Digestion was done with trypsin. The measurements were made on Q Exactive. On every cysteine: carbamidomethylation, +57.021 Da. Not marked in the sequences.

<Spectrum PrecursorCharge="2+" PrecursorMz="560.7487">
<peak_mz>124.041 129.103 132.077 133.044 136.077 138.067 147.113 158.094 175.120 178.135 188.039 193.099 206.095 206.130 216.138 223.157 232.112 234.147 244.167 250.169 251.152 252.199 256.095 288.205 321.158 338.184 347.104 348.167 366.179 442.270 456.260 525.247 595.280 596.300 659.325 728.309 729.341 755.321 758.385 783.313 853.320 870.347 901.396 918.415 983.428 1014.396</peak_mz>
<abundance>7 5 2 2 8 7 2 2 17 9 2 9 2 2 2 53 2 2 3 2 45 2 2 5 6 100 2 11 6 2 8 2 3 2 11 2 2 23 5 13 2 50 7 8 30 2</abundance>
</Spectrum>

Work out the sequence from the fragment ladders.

Neutral precursor mass: 1119.483 Da, from m/z 560.7487 at charge 2+.

The y ladder begins at 19.018 (water plus a proton) and is read from the C-terminus:
y1 175.120: +156.102 = R
y2 338.184: +163.064 = Y
y(n) 595.280: +257.096 = possibly C(+57.02) + P, or E + Q (order not shown)
y(n) 755.321: +160.041 = C(+57.02)
y(n) 870.347: +115.026 = D
y(n) 983.428: +113.081 = L/I
From: last y ion; to: whole peptide (MH+); difference: 137.06 = H

We read the b series from the N-terminus, starting from a proton (1.007):
b2 251.152: +250.145 = possibly H + L/I (order not shown)
b3 366.179: +115.027 = D
b(n) 783.313: +417.134 = unidentified residues
Interval from the last b ion to the full peptide (MH+ less H2O): 319.17 = possibly R + Y (order not shown)

These steps get as far as HLDC[gap 257.096]YR, leaving the gaps open. Read L as L or I.

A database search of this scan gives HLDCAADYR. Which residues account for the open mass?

AAD weighs 257.101, for the gap of 257.096.
Peptide mass: 1119.477 Da (calculated).

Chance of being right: 0.99
Peak annotations:
133.04,imm. C(cam)
136.08,imm. Y
158.09,y1-NH3
175.12,y1
223.16,a2
251.15,b2
321.16,y2-NH3
338.18,y2
347.10,int(DCA)
348.17,b3-H2O
366.18,b3
595.28,y5
755.32,y6
783.31,b7
853.32,y7-NH3
870.35,y7
983.43,y8